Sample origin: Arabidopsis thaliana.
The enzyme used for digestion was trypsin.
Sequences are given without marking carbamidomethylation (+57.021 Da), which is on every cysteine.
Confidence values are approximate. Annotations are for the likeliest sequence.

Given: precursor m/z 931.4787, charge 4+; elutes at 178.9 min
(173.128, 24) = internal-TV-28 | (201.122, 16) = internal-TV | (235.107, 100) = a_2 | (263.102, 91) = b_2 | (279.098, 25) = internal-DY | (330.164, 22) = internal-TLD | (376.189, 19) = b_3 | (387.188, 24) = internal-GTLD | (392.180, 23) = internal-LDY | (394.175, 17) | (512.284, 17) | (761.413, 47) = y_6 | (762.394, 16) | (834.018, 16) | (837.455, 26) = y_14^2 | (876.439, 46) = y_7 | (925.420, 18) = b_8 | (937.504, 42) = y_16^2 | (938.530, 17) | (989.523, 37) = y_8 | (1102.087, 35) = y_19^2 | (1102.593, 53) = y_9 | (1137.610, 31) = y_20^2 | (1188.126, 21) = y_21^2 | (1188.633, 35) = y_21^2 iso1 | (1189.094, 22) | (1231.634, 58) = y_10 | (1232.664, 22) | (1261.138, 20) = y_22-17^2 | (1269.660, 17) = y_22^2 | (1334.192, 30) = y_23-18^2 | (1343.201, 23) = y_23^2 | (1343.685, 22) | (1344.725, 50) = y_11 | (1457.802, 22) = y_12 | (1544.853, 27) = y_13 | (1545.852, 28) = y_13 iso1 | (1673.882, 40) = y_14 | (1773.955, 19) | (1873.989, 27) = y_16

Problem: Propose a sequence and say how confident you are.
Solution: DFIGTLDYIFYTADTLTVESLLELLDEESLRK [99%]

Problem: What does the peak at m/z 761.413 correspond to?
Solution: The peak at m/z 761.413 belongs to y_6, i.e. the last 6 residues (EESLRK), charge 1+.

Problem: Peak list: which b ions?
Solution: b2, b3 and b8.